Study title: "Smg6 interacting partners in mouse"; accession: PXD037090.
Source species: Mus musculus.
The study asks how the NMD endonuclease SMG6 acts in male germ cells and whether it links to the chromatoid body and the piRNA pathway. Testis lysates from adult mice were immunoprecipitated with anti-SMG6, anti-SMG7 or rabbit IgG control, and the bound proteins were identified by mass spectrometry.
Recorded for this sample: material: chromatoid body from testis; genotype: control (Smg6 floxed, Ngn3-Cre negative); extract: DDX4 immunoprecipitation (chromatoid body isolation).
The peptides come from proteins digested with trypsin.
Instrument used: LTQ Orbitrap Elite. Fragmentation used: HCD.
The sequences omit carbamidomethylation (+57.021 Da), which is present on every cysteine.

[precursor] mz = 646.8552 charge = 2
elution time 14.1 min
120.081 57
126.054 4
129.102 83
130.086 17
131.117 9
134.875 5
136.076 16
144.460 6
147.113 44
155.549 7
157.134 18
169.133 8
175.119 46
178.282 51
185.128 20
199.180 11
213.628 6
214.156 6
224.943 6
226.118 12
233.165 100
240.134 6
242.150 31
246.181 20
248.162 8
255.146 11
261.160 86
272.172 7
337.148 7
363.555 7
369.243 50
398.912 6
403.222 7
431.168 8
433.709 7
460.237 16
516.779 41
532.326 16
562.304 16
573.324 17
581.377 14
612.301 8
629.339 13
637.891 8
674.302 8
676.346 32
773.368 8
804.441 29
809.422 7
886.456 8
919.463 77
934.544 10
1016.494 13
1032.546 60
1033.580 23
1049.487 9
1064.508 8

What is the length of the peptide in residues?
Length: 11 residues.

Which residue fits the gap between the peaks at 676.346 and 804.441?
Peak-to-peak difference 128.095; matches lysine (K), residue mass 128.095.

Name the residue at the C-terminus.
Lysine, written K.

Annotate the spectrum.
- y1, 147.113
- y2, 246.181
- y5, 562.304
- y6, 676.346
- y7, 804.441
- y8, 919.463
- y8 2+, 460.237
- y9, 1032.546
- y9 2+, 516.779
- y10 2+, 573.324
- b2, 261.160
- y1-H2O, 129.102
- y1-NH3, 130.086
- a2, 233.165
- int(NGCV), 431.168
- Imm-F, 120.081

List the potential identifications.
* FLIDKNGCVVK	very high

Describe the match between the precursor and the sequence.
The calculated m/z is 646.8552, so the error is 0.0 ppm.

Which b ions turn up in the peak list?
b2.

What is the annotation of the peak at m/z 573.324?
The m/z 573.324 peak is y10 2+, meaning the last 10 residues (LIDKNGCVVK), charge 2+.